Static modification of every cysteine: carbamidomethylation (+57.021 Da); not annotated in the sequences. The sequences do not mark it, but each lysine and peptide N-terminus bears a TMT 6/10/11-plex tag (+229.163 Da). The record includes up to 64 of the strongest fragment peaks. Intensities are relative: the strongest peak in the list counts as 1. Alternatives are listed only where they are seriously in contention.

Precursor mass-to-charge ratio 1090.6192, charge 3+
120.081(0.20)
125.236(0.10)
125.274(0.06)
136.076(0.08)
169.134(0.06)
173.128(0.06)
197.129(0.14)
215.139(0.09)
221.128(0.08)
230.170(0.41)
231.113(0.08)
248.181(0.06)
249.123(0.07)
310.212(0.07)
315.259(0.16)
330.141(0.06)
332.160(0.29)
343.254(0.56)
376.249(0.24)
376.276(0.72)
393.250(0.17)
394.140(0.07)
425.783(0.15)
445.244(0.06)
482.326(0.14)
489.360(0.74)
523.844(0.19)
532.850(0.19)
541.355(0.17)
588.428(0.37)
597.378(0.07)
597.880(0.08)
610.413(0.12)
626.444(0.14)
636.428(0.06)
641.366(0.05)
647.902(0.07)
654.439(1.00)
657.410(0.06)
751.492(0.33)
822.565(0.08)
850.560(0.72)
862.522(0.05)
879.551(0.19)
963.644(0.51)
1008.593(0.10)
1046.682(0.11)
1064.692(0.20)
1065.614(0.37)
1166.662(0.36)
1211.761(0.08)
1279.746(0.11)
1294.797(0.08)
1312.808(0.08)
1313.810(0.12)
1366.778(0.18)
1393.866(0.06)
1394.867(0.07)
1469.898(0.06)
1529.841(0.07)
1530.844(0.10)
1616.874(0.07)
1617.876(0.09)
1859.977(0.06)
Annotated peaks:
| m/z | ion |
|---|---|
| 376.276 | y(1) |
| 489.360 | y(2) |
| 588.428 | y(3) |
| 376.249 | y(4)(2+) |
| 879.551 | y(5) |
| 1008.593 | y(6) |
| 1065.614 | y(7) |
| 1166.662 | y(8) |
| 1279.746 | y(9) |
| 1366.778 | y(10) |
| 1529.841 | y(11) |
| 1616.874 | y(12) |
| 343.254 | b(1) |
| 541.355 | b(3) |
| 654.439 | b(4) |
| 751.492 | b(5) |
| 850.560 | b(6) |
| 963.644 | b(7) |
| 1064.692 | b(8) |
| 1211.761 | b(9) |
| 1312.808 | b(10) |
| 862.522 | y(5)-17 |
| 636.428 | b(4)-18 |
| 1046.682 | b(8)-18 |
| 1294.797 | b(10)-18 |
| 1393.866 | b(11)-18 |
| 315.259 | a(1) |
| 626.444 | a(4) |
| 822.565 | a(6) |
| 169.134 | internal PV-28 |
| 197.129 | internal PV |
| 215.139 | internal TL |
| 221.128 | internal TF-28 |
| 231.113 | internal TF-18 |
| 249.123 | internal TF |
| 310.212 | internal LPV |
| 330.141 | internal GGQS |
| 120.081 | F immonium |
| 136.076 | Y immonium |
| 230.170 | tag ion |
| 1313.810 | b(10)+i |
| 1394.867 | b(11)-18+i |
| 1530.844 | y(11)+i |
| 1617.876 | y(12)+i |
Potential peptides:
  IPTLPVITFTVGGQSYSLTGEQYVLK (high, 99%)
Elemental formula: C147[13C]8H247N31[15N]2O43
Calculated mass: 3268.8365 Da
Intensity explained: 82%
Bonds covered: 21 of 25
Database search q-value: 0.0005
Source protein: Cathepsin D (ctsd, A0A8C5AVS9)
Species: Gadus morhua
Precursor neutral mass: 3268.836 Da
Order not shown by the fragments: P2-T3, V11-Q14

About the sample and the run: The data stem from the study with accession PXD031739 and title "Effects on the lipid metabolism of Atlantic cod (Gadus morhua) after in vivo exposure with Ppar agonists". The analysed material came from Gadus morhua. Experimental condition: material: liver. For digestion, trypsin was used. Instrument = Q Exactive; fragmentation = HCD.